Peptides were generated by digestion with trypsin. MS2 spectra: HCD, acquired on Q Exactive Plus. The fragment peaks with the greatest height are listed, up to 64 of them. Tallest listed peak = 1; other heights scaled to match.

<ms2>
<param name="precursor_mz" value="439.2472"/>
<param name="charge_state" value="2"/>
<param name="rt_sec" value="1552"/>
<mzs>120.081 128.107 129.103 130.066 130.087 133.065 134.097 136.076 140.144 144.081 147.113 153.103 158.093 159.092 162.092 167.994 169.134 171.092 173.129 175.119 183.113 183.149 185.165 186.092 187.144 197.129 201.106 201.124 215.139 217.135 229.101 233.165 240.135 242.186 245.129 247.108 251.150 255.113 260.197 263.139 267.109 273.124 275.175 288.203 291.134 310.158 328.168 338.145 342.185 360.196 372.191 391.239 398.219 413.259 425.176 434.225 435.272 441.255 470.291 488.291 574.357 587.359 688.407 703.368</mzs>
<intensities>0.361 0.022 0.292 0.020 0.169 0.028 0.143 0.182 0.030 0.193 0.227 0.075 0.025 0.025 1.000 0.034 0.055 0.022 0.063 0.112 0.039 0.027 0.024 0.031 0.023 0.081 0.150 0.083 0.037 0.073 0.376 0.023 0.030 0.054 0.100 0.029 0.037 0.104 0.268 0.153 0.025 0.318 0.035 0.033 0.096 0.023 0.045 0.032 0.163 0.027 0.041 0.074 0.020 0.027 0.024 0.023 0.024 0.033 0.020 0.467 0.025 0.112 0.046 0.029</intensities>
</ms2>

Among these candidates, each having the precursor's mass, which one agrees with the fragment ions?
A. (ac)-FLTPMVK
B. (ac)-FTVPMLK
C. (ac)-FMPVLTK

(ac)-FTVPMLK (B). Count the b and y ions that match: 2 for A, 7 for B and 2 for C.

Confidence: 85%
Explained peaks:
162.092  a1
488.291  y4
229.101  int(PM)
120.081  imm(F)
273.124  b2-H2O
129.103  y1-H2O
260.197  y2
147.113  y1
130.087  y1-NH3
342.185  int(PML)
263.139  a2
201.106  int(PM-CO)
587.359  y5
291.134  b2
201.124  int(TV)
197.129  int(VP)
391.239  y3
173.129  int(TV-CO)
169.134  int(VP-CO)
242.186  y2-H2O
688.407  y6
328.168  int(VPM)
372.191  b3-H2O
183.113  int(TV-H2O)
441.255  int(VPML)